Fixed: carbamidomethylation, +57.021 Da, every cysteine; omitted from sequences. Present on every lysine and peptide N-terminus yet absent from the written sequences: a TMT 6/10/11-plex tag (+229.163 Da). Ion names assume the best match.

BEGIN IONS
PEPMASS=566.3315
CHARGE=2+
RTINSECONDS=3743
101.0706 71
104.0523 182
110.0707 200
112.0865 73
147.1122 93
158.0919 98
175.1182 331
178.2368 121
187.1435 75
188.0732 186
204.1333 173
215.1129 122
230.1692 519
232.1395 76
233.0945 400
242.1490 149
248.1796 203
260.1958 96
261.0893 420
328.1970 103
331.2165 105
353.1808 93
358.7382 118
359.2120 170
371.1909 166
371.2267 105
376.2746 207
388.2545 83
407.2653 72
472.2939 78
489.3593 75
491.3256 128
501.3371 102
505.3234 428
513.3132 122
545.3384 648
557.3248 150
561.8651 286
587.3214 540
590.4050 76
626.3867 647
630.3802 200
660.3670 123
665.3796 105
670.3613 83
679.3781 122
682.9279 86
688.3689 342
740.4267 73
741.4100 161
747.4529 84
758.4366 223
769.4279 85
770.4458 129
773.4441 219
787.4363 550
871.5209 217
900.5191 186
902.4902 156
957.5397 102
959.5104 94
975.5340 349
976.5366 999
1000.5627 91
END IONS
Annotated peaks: y1 +R = 175.12 | y2 +G = 232.14 | y5 +TVI = 545.34 | y6 +D = 660.37 | y7 +L = 773.44 | b1 +E = 359.21 | b2 +L = 472.29 | b3 +D = 587.32 | b4 +T = 688.37 | b5 +V = 787.44 | b6 +I = 900.52 | b7 +G = 957.54 | y1-17 = 158.09 | y2-17 = 215.11 | y3-17 = 328.20 | b4-18 = 670.36 | b5-18 = 769.43 | a1 = 331.22 | p-18(2+) = 557.32 | internal TVIG = 371.23 | imm. R-17 = 112.09 | tag ion = 230.17
Ranking:
1. ELDTVIGR [0.99]
PTMs: only the fixed ones
Matched intensity: 37%
Cleavages seen: 7 of 7
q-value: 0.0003
Protein's organism: Felis catus
Order taken from the database: none

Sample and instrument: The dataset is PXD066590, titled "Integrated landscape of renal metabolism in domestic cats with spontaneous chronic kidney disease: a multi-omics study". Species of origin: Felis catus. Conditions of this sample: material: kidney cortex. Enzymatic digestion was performed using trypsin. Instrument of acquisition: Orbitrap Fusion Lumos.